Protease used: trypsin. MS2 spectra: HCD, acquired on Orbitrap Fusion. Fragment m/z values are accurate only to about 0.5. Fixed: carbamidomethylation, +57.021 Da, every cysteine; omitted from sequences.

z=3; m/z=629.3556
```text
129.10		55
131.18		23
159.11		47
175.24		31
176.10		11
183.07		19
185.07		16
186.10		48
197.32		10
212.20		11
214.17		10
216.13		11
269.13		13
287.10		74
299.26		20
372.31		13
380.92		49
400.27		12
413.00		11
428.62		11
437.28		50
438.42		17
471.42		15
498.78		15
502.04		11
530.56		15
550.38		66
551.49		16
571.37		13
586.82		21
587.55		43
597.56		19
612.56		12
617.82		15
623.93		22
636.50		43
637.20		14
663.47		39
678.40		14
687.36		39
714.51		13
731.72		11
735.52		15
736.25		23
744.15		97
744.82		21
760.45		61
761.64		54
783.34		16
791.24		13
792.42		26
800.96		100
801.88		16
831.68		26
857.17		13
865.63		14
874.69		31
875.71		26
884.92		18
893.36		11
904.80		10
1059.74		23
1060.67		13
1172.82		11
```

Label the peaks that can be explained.
175.24 is y(1) +R; 437.28 is y(3) +FD; 550.38 is y(4) +L; 663.47 is y(5) +L; 760.45 is y(6) +P; 380.92 is y(6)++; 874.69 is y(7) +N; 502.04 is y(8)++ +K; 1059.74 is y(9) +G; 530.56 is y(9)++; 1172.82 is y(10) +L; 586.82 is y(10)++; 636.50 is y(11)++ +V; 687.36 is y(12)++ +T; 744.15 is y(13)++ +N; 800.96 is y(14)++ +I; 893.36 is y(16)++ +GQ; 159.11 is b(2) +TG; 287.10 is b(3) +Q; 400.27 is b(4) +I; 714.51 is b(7) +NTV; 612.56 is b(12)++; 269.13 is b(3)-H2O; 131.18 is a(2); 372.31 is a(4); 438.42 is y(3) M+1; 551.49 is y(4) M+1; 1060.67 is y(9) M+1

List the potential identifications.
TGQINTVLGKNPLLFDR (very high, 99%)